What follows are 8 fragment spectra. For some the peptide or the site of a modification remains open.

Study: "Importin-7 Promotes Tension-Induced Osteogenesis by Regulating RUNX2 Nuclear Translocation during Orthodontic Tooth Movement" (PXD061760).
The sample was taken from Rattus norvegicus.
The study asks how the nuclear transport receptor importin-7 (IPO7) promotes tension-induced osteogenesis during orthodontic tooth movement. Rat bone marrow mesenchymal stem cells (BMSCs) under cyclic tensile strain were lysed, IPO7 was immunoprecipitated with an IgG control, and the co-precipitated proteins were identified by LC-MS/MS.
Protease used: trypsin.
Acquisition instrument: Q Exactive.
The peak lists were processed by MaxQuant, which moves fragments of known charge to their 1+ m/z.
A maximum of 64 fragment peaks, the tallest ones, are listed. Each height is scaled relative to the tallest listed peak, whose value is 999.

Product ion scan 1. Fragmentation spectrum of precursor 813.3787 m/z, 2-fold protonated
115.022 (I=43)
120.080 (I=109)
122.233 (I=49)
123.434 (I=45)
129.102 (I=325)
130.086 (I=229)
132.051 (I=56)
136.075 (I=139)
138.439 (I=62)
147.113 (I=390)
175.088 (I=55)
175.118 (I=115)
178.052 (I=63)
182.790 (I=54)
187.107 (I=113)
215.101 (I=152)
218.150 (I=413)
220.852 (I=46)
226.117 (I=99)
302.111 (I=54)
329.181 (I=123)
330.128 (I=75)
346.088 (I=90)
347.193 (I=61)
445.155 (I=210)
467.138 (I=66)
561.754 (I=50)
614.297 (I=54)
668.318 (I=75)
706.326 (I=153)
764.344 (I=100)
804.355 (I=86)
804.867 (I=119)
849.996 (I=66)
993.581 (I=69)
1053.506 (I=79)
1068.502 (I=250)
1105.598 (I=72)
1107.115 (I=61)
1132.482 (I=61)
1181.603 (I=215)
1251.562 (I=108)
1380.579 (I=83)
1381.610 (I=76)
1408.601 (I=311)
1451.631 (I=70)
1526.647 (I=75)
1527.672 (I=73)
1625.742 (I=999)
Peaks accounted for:
- 147.113: y1
- 218.150: y2
- 347.193: y3
- 668.318: y6
- 1068.502: y10
- 1181.603: y11
- 706.326: y13 2+
- 215.101: b2
- 330.128: b3
- 445.155: b4
- 1408.601: b13
- 129.102: y1-H2O
- 130.086: y1-NH3
- 329.181: y3-H2O
- 187.107: a2
- 804.867: precursor-NH3 2+
- 1625.742: precursor
- 346.088: internal DDD
ID: VDDDLGTIEGLEEAK + a sodium ion in place of a proton (+21.982 Da) (site open)
Assignment confidence: good
Runners-up: none

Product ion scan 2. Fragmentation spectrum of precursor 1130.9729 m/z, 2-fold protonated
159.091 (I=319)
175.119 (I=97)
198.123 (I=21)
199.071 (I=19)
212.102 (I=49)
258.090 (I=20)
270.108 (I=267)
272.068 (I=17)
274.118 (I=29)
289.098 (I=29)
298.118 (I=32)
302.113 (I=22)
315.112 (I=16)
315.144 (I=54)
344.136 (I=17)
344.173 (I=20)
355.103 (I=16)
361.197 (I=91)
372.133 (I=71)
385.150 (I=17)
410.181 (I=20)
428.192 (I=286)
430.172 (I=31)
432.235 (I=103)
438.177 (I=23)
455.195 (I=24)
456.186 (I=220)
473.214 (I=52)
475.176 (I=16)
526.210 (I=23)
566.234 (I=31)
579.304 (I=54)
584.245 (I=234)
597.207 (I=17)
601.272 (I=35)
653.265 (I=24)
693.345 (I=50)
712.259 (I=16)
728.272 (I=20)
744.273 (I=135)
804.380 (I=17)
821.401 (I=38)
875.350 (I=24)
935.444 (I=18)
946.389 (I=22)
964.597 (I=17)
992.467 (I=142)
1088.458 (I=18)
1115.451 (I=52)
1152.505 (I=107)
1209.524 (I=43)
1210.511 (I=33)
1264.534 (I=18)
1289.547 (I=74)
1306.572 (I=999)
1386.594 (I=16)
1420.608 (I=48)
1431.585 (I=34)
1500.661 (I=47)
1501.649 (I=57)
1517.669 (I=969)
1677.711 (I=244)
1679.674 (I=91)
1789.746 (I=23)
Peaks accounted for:
- 175.119: y1
- 361.197: y2
- 432.235: y3
- 579.304: y4
- 693.345: y5
- 821.401: y6
- 935.444: y7
- 992.467: y8
- 1152.505: y9
- 1209.524: y10
- 1306.572: y11
- 1420.608: y12
- 1517.669: y13
- 1677.711: y14
- 270.108: b3
- 456.186: b4
- 584.245: b5
- 744.273: b6
- 344.173: y2-NH3
- 804.380: y6-NH3
- 1289.547: y11-NH3
- 438.177: b4-H2O
- 566.234: b5-H2O
- 428.192: a4
- 212.102: internal PN
- 258.090: internal C(+57.02)P
- 274.118: internal DW-CO
- 289.098: internal QC(+57.02)
- 302.113: internal DW
- 315.112: internal PGC(+57.02)
- 315.144: internal WQ
- 372.133: internal C(+57.02)PN
- 430.172: internal DWQ
- 475.176: internal WQC(+57.02)
- 526.210: internal PNPGC(+57.02)
- 159.091: W immonium
ID: (+26.02)-AGDWQC(+57.02)PNPGC(+57.02)GNQNFAWR
Assignment confidence: good
Runners-up: none
Bond coverage: 16 of 18
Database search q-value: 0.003
Order taken from the database: A1-D3

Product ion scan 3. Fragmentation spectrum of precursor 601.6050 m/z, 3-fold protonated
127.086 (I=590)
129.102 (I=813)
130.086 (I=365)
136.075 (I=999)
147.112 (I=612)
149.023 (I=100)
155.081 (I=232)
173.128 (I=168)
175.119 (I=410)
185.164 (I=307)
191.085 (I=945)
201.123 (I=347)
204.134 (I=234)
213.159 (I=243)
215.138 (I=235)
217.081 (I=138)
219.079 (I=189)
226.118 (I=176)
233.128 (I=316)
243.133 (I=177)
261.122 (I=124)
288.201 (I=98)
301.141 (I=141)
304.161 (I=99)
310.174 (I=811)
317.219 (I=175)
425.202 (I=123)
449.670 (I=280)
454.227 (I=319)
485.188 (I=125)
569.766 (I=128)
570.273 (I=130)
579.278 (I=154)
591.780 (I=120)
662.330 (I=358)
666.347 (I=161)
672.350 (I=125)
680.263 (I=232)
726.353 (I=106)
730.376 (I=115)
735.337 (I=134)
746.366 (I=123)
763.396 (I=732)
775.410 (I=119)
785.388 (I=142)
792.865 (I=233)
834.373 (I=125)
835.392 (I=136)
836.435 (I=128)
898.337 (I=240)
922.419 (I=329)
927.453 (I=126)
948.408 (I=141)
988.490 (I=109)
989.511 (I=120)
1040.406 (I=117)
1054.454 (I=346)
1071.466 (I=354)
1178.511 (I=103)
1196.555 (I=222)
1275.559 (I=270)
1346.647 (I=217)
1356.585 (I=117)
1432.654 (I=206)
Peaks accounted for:
- 147.112: y1
- 310.174: y2
- 425.202: y3
- 666.347: y6
- 763.396: y7
- 570.273: y11 2+
- 1196.555: y12
- 792.865: y15 2+
- 219.079: b2
- 898.337: b8
- 1040.406: b10
- 129.102: y1-H2O
- 130.086: y1-NH3
- 746.366: y7-NH3
- 735.337: y14-H2O 2+
- 155.081: b2-CH4SO
- 191.085: a2
- 226.118: internal APG
- 454.227: internal PGALD
- 680.263: internal PYQGPD(+21.98)
- 136.075: Y immonium
ID: M(+15.99)APYQGPDAAPGALDYK and a sodium ion in place of a proton (+21.982 Da), position not fixed by the fragments
Assignment confidence: good
Runners-up: none

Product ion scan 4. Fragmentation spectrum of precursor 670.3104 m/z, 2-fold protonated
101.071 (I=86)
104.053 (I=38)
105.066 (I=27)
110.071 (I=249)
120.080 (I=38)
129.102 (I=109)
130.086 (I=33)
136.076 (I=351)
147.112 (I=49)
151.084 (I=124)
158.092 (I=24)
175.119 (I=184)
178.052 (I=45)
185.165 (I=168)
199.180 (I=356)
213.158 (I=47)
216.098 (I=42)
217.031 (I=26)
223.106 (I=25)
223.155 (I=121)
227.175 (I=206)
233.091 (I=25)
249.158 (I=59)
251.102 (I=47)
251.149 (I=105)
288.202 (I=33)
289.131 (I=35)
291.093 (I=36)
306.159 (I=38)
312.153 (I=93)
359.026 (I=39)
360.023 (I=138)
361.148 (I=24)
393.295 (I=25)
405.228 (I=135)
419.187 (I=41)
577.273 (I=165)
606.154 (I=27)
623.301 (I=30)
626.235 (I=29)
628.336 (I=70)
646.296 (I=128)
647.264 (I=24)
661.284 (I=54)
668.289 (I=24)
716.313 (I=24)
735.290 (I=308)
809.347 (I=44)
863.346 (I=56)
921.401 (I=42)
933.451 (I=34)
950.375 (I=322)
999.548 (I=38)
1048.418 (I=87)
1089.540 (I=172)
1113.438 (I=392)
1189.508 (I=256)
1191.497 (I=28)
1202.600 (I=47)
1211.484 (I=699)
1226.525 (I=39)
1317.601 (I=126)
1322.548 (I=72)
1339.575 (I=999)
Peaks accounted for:
- 175.119: y1
- 735.290: y6
- 863.346: y7
- 950.375: y8
- 1113.438: y9
- 1226.525: y10
- 227.175: b2
- 158.092: y1-NH3
- 199.180: a2
- 101.071: Q immonium
- 104.053: M immonium
- 136.076: Y immonium
ID: ILYSQC(+57.02)GD(-18.01)VM(+15.99)R
Assignment confidence: good
Runners-up: none
Molecular formula: C56H90N16O18S2
Bond coverage: 6 of 10
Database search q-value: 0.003
Order taken from the database: C6-M10

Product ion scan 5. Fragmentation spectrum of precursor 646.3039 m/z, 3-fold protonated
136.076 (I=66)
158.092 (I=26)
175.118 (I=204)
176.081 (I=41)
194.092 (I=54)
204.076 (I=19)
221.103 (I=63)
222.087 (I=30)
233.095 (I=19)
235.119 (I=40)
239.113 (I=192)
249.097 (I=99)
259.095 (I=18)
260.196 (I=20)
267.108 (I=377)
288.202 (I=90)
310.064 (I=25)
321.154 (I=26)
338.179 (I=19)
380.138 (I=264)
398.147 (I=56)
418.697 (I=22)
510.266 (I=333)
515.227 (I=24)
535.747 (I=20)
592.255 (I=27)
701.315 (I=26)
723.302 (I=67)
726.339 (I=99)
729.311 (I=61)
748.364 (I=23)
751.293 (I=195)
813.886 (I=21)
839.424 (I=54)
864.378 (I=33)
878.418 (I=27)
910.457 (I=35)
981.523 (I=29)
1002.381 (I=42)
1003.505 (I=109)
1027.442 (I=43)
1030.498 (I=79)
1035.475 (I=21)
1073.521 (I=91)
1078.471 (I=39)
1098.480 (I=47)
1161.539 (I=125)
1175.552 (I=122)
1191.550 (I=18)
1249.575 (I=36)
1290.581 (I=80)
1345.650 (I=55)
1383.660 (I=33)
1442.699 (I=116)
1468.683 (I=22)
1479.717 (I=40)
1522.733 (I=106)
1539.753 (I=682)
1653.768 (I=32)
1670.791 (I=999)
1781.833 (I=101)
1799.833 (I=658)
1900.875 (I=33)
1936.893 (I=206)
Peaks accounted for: no assignments
ID: no confident match

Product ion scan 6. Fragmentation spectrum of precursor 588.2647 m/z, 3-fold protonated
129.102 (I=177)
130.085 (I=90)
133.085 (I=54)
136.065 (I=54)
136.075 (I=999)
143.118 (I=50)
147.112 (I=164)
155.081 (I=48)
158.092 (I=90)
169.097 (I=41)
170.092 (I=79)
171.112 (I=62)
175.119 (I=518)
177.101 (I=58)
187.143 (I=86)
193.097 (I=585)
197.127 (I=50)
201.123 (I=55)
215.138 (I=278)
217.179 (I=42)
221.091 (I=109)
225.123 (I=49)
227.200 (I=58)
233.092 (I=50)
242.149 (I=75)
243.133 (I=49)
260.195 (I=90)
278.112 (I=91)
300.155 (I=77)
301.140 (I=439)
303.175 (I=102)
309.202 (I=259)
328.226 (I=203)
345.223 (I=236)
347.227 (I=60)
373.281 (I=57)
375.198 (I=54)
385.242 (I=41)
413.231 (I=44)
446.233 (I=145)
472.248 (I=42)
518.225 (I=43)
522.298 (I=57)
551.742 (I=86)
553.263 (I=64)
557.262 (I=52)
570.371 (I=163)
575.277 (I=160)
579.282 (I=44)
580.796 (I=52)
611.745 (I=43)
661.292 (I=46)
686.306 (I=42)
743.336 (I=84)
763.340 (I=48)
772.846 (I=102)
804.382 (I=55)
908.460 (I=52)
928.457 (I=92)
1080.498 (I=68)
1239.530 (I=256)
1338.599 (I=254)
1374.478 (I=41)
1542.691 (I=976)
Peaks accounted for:
- 175.119: y1
- 375.198: y3
- 446.233: y4
- 575.277: y5
- 804.382: y7
- 551.742: y9 2+
- 1239.530: y10
- 1338.599: y11
- 743.336: y12 2+
- 1542.691: y13
- 221.091: b2
- 278.112: b3
- 158.092: y1-NH3
- 557.262: y5-H2O
- 686.306: y6-NH3
- 661.292: y11-NH3 2+
- 763.340: y13-NH3 2+
- 193.097: a2
- 136.075: Y immonium
ID: GYGFVHFETQEAAER, carrying a sodium ion in place of a proton (+21.982 Da) at an undetermined site
Assignment confidence: good
Runners-up: none

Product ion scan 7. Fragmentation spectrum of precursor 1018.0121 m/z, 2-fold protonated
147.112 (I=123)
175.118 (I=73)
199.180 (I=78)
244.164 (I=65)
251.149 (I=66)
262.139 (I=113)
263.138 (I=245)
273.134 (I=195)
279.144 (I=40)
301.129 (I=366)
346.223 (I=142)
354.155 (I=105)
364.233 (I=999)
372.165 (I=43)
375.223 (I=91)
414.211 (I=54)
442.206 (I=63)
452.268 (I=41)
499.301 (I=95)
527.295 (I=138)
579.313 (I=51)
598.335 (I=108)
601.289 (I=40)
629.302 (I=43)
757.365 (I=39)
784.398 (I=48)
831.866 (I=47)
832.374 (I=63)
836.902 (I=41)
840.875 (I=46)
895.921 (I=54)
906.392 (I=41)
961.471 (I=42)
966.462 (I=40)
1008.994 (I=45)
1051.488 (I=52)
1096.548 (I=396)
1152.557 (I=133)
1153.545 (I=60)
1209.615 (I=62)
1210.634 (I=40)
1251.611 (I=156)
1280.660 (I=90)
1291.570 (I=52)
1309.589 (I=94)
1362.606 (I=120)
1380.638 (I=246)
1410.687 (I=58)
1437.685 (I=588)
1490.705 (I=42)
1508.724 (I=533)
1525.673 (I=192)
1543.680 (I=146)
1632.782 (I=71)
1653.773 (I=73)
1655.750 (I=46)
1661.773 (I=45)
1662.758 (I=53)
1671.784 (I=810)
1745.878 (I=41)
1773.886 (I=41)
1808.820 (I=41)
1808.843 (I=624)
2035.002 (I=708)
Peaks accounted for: no assignments
ID: no peptide assigned

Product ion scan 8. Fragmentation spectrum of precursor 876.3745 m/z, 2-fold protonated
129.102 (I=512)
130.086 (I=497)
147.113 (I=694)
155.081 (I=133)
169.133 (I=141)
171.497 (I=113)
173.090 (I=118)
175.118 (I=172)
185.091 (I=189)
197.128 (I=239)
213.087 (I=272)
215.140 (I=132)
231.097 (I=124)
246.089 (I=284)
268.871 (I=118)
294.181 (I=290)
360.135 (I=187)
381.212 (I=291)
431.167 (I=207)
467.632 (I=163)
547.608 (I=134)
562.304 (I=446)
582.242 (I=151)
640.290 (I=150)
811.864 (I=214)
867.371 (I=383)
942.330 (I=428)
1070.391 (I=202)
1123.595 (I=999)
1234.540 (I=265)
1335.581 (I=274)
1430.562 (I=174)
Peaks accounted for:
- 147.113: y1
- 294.181: y2
- 381.212: y3
- 1234.540: y11
- 1335.581: y12
- 231.097: b2
- 942.330: b9
- 1070.391: b10
- 129.102: y1-H2O
- 130.086: y1-NH3
- 213.087: b2-H2O
- 867.371: precursor-H2O 2+
- 155.081: internal TA-H2O
- 173.090: internal TA
ID: ETADTDTADQVMASFK and a sodium ion in place of a proton (+21.982 Da), position not fixed by the fragments
Assignment confidence: good
Runners-up: none